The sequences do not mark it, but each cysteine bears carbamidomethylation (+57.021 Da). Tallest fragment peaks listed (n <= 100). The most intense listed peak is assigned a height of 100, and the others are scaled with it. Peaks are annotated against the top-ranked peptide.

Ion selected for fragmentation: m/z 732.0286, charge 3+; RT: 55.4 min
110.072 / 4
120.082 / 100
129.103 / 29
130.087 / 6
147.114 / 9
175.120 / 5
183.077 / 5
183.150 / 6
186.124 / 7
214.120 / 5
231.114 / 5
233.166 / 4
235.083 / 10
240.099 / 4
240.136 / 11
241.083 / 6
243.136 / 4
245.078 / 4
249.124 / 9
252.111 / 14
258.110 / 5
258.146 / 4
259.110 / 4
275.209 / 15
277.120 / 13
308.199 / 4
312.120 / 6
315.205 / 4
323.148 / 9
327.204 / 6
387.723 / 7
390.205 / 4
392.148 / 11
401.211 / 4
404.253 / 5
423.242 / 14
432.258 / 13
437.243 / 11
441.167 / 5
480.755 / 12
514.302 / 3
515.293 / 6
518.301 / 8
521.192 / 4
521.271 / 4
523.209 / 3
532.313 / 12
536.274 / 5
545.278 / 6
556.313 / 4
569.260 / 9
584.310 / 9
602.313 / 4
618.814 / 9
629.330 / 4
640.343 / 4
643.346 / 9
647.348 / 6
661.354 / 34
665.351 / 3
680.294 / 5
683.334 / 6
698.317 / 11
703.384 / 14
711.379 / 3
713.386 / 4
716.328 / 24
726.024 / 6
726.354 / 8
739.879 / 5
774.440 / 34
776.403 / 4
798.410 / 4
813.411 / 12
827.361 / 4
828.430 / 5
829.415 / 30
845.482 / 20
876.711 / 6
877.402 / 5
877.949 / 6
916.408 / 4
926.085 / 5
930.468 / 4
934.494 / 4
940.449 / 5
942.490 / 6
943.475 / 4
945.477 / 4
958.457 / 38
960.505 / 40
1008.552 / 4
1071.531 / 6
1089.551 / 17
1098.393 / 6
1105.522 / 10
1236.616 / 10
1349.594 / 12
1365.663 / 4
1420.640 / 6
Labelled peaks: 120.082 [imm. F]; 129.103 [y1-H2O]; 130.087 [y1-NH3]; 147.114 [y1]; 183.077 [b2]; 240.099 [int EQ-H2O]; 243.136 [int IE]; 245.078 [int ED]; 249.124 [int EF-CO]; 258.110 [int EQ]; 258.146 [y4-NH3 2+]; 259.110 [int EF-H2O]; 275.209 [y2]; 277.120 [int EF]; 312.120 [b3]; 387.723 [y6 2+]; 390.205 [int FIE]; 392.148 [int FED]; 404.253 [y3]; 423.242 [y7 2+]; 441.167 [b4]; 480.755 [y8 2+]; 514.302 [y4-H2O]; 518.301 [int EKFI]; 521.192 [int EFED]; 532.313 [y4]; 536.274 [y9-H2O 2+]; 545.278 [y9 2+]; 569.260 [b5]; 618.814 [y10 2+]; 643.346 [y5-H2O]; 661.354 [y5]; 683.334 [y11 2+]; 698.317 [b6-H2O]; 716.328 [b6]; 726.024 [p-H2O 3+]; 726.354 [p-NH3 3+]; 739.879 [y12 2+]; 774.440 [y6]; 813.411 [y13 2+]; 829.415 [b7]; 845.482 [y7]; 930.468 [a8]; 940.449 [b8-H2O]; 942.490 [y8-H2O]; 943.475 [y8-NH3]; 958.457 [b8]; 960.505 [y8]; 1071.531 [y9-H2O]; 1089.551 [y9]; 1105.522 [b9]; 1236.616 [y10]; 1349.594 [b11]; 1365.663 [y11]; 1420.640 [b12]
Call: (pyro)-QAEEKFIEFEDALEQEKK [firm]
Chemical formula: C98H148N22O35
Precursor mass error: +7.4 ppm
Share of listed intensity explained: 73%
Backbone bonds with an ion: 16 of 17
Protein match: C-Jun-amino-terminal kinase-interacting protein 3 (MAPK8IP3, Q9UPT6)
Protein positions: 103-120

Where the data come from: The sample was obtained from Homo sapiens. enzyme=trypsin. Dissociation method: HCD.